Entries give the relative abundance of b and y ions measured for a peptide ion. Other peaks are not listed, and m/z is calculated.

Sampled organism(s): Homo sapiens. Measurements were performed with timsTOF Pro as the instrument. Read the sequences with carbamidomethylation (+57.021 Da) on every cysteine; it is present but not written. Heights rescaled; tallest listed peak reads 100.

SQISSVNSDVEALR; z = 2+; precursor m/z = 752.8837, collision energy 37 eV
216.098(100)(b2) 329.182(77)(b3)
416.214(63)(b4) 702.378(26)(y6)
789.410(71)(y7) 903.453(37)(y8)
918.416(26)(b9) 1002.521(61)(y9)
1089.553(27)(y10) 1176.585(42)(y11)
1289.670(42)(y12)

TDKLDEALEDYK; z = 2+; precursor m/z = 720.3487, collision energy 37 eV
345.177(76)(b3) 425.203(32)(y3)
458.261(100)(b4) 554.246(44)(y4)
573.288(25)(b5) 667.330(49)(y5)
702.330(38)(b6) 738.367(38)(y6)
867.409(38)(y7) 982.436(33)(y8)
1015.494(43)(b9) 1095.521(48)(y9)

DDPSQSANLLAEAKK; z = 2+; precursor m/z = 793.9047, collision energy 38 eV
328.114(100)(b3) 346.245(33)(y3)
415.146(85)(b4) 475.287(35)(y4)
543.205(59)(b5) 546.325(16)(y5)
630.237(44)(b6) 659.409(51)(y6)
701.274(32)(b7) 772.493(62)(y7)
886.536(8)(y8) 928.401(14)(b9)
957.573(53)(y9) 1041.485(12)(b10)
1044.605(53)(y10) 1172.663(22)(y11)
1259.695(58)(y12) 1356.748(27)(y13)

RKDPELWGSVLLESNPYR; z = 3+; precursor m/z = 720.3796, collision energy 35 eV
435.235(100)(y3) 535.275(83)(b9(2+))
549.278(27)(y4) 584.809(49)(b10(2+))
636.310(35)(y5) 697.893(71)(b12(2+))
739.410(52)(b6) 765.353(71)(y6)
878.437(90)(y7) 925.489(16)(b7)
991.521(50)(y8) 1090.589(5)(y9)
1168.611(35)(b10) 1234.643(21)(y11)

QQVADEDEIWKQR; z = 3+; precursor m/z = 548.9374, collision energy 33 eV
257.124(50)(b2) 303.178(46)(y2)
356.193(52)(b3) 431.272(60)(y3)
552.278(43)(y8(2+)) 609.791(66)(y9(2+))
617.352(100)(y4) 645.310(90)(y10(2+))
730.436(38)(y5) 786.326(31)(b7)
859.478(54)(y6) 974.505(31)(y7)
1103.548(28)(y8) 1218.575(47)(y9)
1289.612(33)(y10)

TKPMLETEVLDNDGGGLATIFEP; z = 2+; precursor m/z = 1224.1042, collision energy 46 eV
230.150(59)(b2) 392.182(18)(y3)
505.266(72)(y4) 606.313(56)(y5)
677.350(59)(y6) 700.370(43)(b6)
847.456(30)(y8) 904.477(8)(y9)
930.460(39)(b8) 961.499(79)(y10)
1029.529(100)(b9) 1190.569(22)(y12)
1257.640(34)(b11) 1543.731(52)(b14)

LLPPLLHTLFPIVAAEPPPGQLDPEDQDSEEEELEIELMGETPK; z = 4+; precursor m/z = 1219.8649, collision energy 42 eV
345.213(90)(y3) 662.318(67)(y6)
727.960(56)(b13(2+)) 763.479(73)(b14(2+))
775.402(92)(y7) 798.997(69)(b15(2+))
863.519(100)(b16(2+)) 904.444(23)(y8)
1017.529(47)(y9) 1101.638(52)(b21(2+))
1146.571(63)(y10) 1576.211(72)(y28(2+))

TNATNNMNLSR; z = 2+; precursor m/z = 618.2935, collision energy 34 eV
375.235(49)(y3) 489.278(78)(y4)
620.318(63)(y5) 734.361(84)(y6)
848.404(63)(y7) 861.352(9)(b8)
949.452(80)(y8) 1020.489(44)(y9)
1134.532(100)(y10)

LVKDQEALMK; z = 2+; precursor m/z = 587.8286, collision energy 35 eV
391.237(46)(y3) 584.340(28)(b5)
591.317(39)(y5) 713.383(41)(b6)
719.376(34)(y6) 784.420(16)(b7)
834.403(100)(y7) 897.504(24)(b8)
962.498(24)(y8) 1028.544(16)(b9)
1061.566(54)(y9)

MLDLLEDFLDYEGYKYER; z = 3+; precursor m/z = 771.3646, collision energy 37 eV
304.162(28)(y2) 360.159(49)(b3)
467.225(24)(y3) 472.727(35)(y7(2+))
473.243(40)(b4) 554.259(53)(y8(2+))
586.327(31)(b5) 595.320(43)(y4)
611.772(31)(y9(2+)) 715.370(23)(b6)
741.849(28)(y11(2+)) 799.362(23)(y12(2+))
815.405(100)(y6) 863.883(49)(y13(2+))
920.425(53)(y14(2+)) 944.447(15)(y7)
976.967(52)(y15(2+)) 977.465(51)(b8)
1034.481(37)(y16(2+)) 1091.023(33)(y17(2+))
1107.510(22)(y8) 1222.537(36)(y9)
1335.622(13)(y10)

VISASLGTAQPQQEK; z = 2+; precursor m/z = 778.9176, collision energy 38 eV
300.192(7)(b3) 371.229(35)(b4)
458.261(32)(b5) 571.345(100)(b6)
628.366(38)(b7) 629.325(95)(y5)
757.384(62)(y6) 800.451(31)(b9)
828.421(32)(y7) 928.510(40)(b10)
929.469(65)(y8) 986.490(48)(y9)
1099.574(25)(y10) 1186.606(43)(y11)
1344.675(39)(y13)